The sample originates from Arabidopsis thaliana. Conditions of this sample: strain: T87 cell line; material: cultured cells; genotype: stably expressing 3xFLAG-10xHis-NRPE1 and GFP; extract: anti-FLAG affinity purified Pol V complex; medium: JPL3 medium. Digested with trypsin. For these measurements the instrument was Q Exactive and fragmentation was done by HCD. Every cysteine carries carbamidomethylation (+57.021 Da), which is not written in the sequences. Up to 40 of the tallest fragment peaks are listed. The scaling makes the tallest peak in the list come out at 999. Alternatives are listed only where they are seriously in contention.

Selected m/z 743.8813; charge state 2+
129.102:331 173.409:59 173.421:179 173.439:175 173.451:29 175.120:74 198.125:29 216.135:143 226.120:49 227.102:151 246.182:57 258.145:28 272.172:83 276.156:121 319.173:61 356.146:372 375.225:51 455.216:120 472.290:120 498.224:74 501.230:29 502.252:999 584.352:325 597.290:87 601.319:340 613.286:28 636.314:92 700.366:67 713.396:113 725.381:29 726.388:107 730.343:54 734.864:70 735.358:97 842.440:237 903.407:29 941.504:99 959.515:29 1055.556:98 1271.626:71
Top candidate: SKSENVEEPSKPR
How sure: secure
Other contenders: none found
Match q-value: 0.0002
Matched peaks: 175.120 (y1); 198.125 (b2-H2O); 216.135 (b2); 272.172 (y2); 356.146 (EEP internal); 455.216 (VEEP internal); 584.352 (y5); 636.314 (y11^2); 700.366 (y12^2); 713.396 (y6); 842.440 (y7); 903.407 (b8); 941.504 (y8); 1055.556 (y9); 1271.626 (y11)